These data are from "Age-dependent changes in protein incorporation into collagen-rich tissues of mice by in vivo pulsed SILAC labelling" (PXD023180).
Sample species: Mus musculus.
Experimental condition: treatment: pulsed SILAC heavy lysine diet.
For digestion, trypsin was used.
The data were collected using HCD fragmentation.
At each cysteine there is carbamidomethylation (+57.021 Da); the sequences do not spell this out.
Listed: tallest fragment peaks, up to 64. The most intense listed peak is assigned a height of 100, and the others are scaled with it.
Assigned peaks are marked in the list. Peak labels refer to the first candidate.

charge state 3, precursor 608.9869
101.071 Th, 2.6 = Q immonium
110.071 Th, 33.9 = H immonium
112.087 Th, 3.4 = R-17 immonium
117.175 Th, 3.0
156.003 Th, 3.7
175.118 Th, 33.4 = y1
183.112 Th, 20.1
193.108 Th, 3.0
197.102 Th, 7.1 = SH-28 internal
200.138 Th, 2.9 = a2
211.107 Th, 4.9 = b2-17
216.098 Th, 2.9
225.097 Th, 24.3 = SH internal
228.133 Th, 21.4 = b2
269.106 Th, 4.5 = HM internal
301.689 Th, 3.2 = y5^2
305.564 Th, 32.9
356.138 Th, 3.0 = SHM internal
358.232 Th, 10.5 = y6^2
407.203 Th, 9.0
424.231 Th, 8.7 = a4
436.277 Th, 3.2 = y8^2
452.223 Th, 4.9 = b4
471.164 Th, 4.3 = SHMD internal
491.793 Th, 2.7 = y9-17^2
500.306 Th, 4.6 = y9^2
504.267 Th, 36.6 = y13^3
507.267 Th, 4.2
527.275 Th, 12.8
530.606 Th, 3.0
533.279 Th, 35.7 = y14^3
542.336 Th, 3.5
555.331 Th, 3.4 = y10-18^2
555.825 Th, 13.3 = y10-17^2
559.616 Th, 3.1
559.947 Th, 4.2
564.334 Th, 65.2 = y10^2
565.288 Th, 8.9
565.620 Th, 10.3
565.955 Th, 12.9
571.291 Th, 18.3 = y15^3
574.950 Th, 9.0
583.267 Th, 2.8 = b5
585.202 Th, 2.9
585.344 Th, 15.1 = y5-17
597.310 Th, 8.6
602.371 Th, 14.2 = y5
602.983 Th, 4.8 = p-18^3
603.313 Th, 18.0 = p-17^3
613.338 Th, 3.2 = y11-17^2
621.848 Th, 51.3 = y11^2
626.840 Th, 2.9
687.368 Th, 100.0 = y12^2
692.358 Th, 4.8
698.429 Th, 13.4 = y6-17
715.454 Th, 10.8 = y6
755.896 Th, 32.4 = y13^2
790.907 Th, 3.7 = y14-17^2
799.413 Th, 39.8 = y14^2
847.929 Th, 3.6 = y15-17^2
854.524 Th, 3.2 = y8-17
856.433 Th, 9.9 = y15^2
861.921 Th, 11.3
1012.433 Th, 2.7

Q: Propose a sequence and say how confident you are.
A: LNSHMDQQGVISAIRR
How sure: firm, 99%